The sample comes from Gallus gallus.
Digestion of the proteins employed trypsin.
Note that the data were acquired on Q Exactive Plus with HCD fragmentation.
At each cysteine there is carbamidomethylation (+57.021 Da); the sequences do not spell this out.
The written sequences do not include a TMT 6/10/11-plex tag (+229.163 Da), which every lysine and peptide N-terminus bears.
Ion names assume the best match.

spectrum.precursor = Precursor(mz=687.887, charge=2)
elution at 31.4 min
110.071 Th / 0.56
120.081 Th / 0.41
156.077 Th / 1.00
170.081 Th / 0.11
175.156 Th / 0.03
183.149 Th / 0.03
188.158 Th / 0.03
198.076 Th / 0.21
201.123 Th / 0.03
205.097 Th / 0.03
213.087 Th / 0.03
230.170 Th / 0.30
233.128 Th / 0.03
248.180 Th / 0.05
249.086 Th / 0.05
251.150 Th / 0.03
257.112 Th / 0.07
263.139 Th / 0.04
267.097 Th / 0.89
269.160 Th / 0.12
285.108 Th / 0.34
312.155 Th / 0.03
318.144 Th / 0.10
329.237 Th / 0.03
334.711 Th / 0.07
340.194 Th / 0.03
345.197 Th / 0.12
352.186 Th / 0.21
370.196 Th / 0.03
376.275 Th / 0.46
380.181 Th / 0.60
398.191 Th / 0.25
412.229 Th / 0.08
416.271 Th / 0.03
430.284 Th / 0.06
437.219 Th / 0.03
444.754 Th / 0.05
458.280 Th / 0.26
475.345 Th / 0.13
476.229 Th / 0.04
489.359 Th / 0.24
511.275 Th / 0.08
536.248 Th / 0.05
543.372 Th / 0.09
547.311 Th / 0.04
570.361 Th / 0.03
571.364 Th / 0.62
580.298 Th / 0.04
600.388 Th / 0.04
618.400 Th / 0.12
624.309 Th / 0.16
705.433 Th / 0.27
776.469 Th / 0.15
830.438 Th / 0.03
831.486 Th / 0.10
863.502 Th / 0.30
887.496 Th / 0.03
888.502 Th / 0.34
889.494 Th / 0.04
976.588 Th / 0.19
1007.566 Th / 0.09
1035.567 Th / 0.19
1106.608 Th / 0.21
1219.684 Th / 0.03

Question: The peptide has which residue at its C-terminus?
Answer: Histidine, written H.

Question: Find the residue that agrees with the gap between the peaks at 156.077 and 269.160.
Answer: The step is 113.083; leucine or isoleucine (L/I) has residue mass 113.084 and matches it.

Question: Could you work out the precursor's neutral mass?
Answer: 1373.759 Da, the result of (m/z minus 1.00728) times 2.

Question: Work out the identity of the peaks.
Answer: 156.077 y1, 269.160 y2, 340.194 y3, 345.197 b1, 458.280 b2, 571.364 b3, 831.486 b5, 888.502 b6, 1035.567 b7, 1106.608 b8, 1219.684 b9, 251.150 y2-H2O, 430.284 a2, 543.372 a3, 318.144 int(PYG), 536.248 int(PYGFA), 110.071 imm. H, 120.081 imm. F, 230.170 intact tag

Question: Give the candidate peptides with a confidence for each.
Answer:
  DLLPYGFAIH - 99%